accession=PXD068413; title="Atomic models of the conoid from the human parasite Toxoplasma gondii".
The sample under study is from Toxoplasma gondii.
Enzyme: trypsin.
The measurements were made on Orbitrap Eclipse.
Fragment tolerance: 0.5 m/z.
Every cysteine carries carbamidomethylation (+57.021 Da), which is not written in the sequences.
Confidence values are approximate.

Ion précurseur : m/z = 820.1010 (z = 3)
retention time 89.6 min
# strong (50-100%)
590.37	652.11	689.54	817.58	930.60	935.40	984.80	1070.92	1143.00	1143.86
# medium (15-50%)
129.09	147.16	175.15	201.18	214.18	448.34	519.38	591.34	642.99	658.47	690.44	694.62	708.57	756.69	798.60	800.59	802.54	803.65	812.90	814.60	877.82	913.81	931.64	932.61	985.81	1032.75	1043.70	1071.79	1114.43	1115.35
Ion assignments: y_1 +K at 147.16, y_4 +AET at 448.34, y_5 +A at 519.38, y_7 +VA at 689.54, y_8 +Q at 817.58, y_9 +L at 930.60, y_10 +L at 1043.70, y_14^2+ at 756.69, y_16^2+ +EL at 877.82, y_18^2+ +VD at 984.80, y_20^2+ +GD at 1070.92, y_21^2+ +S at 1114.43, y_22^2+ +G at 1143.00, b_2 +SS at 175.15, b_13^2+ at 652.11, b_14^2+ +L at 708.57, y_1-H2O at 129.09, y_8-NH3 at 800.59, b_3-H2O at 214.18, b_13-H2O^2+ at 642.99, b_21-H2O^2+ at 1032.75, y_6 or b_7 at 590.37, y_17^2+ or b_18^2+ at 935.40, y_7 iso1 at 690.44, y_9 iso1 at 931.64
Putative IDs:
  SSGSGDVDELRQALLLQVAAAETK (confidence 0.99)
Mods: none
Formula: C103H176N30O39
Calculated monoisotopic mass: 2457.2711 Da
Bond coverage: 14 of 23
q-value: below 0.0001
Source protein: GAF domain-containing protein (TGME49_236510, S8G4T1)
Protein positions: 511-534
Precursor neutral mass: 2457.281 Da
Residues whose order the peaks leave open: G5-D6, V7-D8, E9-L10, R11-A13, V18-A19, A21-T23